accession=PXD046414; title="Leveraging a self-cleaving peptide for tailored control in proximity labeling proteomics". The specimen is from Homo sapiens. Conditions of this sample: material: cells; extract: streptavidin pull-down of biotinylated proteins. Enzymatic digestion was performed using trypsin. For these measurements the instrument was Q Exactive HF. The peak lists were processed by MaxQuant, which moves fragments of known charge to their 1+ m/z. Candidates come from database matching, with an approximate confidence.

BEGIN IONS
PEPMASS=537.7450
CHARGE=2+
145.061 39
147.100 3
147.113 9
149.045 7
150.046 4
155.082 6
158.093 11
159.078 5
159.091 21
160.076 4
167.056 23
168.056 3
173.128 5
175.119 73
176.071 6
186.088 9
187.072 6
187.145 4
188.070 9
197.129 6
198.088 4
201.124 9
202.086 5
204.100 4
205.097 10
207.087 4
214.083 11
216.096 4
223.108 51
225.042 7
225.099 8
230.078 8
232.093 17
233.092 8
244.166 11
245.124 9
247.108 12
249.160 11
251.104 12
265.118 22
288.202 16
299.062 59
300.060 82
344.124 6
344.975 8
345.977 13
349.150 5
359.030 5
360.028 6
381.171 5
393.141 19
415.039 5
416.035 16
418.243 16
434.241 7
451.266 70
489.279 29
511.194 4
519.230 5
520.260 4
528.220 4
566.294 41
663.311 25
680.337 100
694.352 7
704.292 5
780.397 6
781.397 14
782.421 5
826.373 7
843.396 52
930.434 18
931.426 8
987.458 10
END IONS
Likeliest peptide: SGSYNDYLR
Confidence in the match: 0.99
Mods: none
Precursor error: -2.2 ppm
Share of listed intensity explained: 52%
Bonds covered: 8 of 8
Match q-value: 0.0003
Source protein: RNA-binding protein 14 (RBM14, Q96PK6)
Species: Homo sapiens
Observed mass: 1073.475 Da
Peptide ends: one end was not made by the enzyme
Stretches of unproven order: none
What each peak is: [(175.119, "y1"), (288.202, "y2"), (451.266, "y3"), (566.294, "y4"), (680.337, "y5"), (843.396, "y6"), (930.434, "y7"), (987.458, "y8"), (145.061, "b2"), (232.093, "b3"), (158.093, "y1-NH3"), (434.241, "y3-NH3"), (663.311, "y5-NH3"), (826.373, "y6-NH3"), (214.083, "b3-H2O"), (204.100, "a3"), (223.108, "internal-SY-CO"), (230.078, "internal-ND"), (233.092, "internal-SY-H2O"), (251.104, "internal-SY"), (393.141, "internal-YND")]